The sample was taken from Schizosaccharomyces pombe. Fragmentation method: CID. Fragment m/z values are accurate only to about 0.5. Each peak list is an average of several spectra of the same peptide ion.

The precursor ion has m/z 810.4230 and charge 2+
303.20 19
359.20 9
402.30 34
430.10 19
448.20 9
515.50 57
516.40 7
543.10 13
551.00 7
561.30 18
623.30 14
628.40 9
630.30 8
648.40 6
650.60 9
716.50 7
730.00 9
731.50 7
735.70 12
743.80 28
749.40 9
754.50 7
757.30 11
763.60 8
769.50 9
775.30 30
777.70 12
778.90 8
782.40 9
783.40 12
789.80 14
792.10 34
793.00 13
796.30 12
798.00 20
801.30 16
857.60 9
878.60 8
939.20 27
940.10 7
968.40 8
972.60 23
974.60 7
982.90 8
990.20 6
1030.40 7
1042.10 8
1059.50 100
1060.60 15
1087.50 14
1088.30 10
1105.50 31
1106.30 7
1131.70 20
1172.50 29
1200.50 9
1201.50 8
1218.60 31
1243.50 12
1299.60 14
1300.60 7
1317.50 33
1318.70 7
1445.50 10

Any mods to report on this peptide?
No, there is none to report.

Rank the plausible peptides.
  SFAAAISDNDILVQR (prob. 99%)

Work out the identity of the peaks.
303.20 is y2, 402.30 is y3, 515.50 is y4, 628.40 is y5, 857.60 is y7, 972.60 is y8, 1059.50 is y9, 1172.50 is y10, 1243.50 is y11, 448.20 is b5, 561.30 is b6, 648.40 is b7, 763.60 is b8, 1105.50 is b11, 1218.60 is b12, 1317.50 is b13, 359.20 is b4-H2O, 430.10 is b5-H2O, 543.10 is b6-H2O, 630.30 is b7-H2O, 974.60 is b10-H2O, 1087.50 is b11-H2O, 1200.50 is b12-H2O, 1299.60 is b13-H2O, 801.30 is parent-H2O 2+, 516.40 is y4 iso1, 1060.60 is y9 iso1, 1088.30 is b11-H2O iso1, 1106.30 is b11 iso1, 1318.70 is b13 iso1

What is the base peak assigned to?
The peak at m/z 1059.50 comes from y9, that is, the last 9 residues (SDNDILVQR), charge 1+.

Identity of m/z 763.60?
The peak at m/z 763.60 is assigned to b8, which represents the first 8 residues (SFAAAISD), charge 1+.